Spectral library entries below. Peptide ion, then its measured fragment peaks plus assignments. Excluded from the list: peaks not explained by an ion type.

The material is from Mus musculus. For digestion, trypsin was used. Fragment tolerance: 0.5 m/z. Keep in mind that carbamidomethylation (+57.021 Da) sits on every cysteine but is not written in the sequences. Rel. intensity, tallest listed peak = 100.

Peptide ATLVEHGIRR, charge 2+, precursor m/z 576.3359
175.04 6 y1
268.14 8 b3-H2O
319.77 30 y5^2
433.95 4 y7^2
484.35 6 y4-NH3
490.45 6 y8^2
501.31 7 y4
541.04 4 y9^2
567.56 100 precursor-H2O^2
621.40 9 y5-NH3
638.43 14 y5
639.54 5 y5 isotope
651.41 4 b6
750.45 11 y6-NH3
821.50 4 b8
849.51 5 y7-NH3
977.62 21 b9
978.62 11 b9 isotope
Chance of being right: 99%

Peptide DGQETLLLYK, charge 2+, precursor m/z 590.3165
310.23 20 y2
423.26 35 y3
430.17 17 b4
504.30 24 y8^2
536.40 21 y4
581.64 100 precursor-H2O^2
649.55 12 y5
750.56 21 y6
870.62 22 b8
879.65 28 y7
Chance of being right: 99%